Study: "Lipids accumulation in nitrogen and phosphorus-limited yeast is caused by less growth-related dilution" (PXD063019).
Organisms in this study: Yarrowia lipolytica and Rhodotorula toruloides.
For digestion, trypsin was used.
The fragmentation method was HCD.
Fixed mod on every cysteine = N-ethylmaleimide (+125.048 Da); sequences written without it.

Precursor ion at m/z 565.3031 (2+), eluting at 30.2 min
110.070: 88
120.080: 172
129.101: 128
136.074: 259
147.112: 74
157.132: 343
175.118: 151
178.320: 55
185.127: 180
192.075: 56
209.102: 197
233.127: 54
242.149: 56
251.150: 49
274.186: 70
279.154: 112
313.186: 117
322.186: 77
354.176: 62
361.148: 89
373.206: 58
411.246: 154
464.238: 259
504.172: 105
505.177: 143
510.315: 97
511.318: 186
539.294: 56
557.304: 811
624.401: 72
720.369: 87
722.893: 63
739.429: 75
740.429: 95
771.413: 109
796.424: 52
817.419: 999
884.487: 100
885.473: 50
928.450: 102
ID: ALQPYPGGAAGK
Confidence: fairly high
Theoretical neutral mass: 1128.5928 Da | Precursor error: -1.0 ppm | Intensity explained: 55% | Bond coverage: 5 of 11 | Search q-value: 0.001 | Protein match: BY PROTMAP: gi|472583760|gb|EMS21384.1| G2/M transition checkpoint protein Sum2 [Rhodosporidium toruloides NP11] gi|647402178|emb|CDR48458.1| RHTO0S18e00496g1_1 [Rhodosporidium toruloides] (FGENESH: predicted gene_4.111, A0A0K3C9P0) | Protein positions: 347-358
Fragment ions: 817.419 [y9], 557.304 [y7], 157.132 [a2], 136.074 [Y immonium], 185.127 [b2], 129.101 [y1-H2O], 313.186 [b3], 279.154 [y7++], 928.450 [y10-NH3], 720.369 [y8], 147.112 [y1], 354.176 [int PGGAA], 242.149 [int LQ]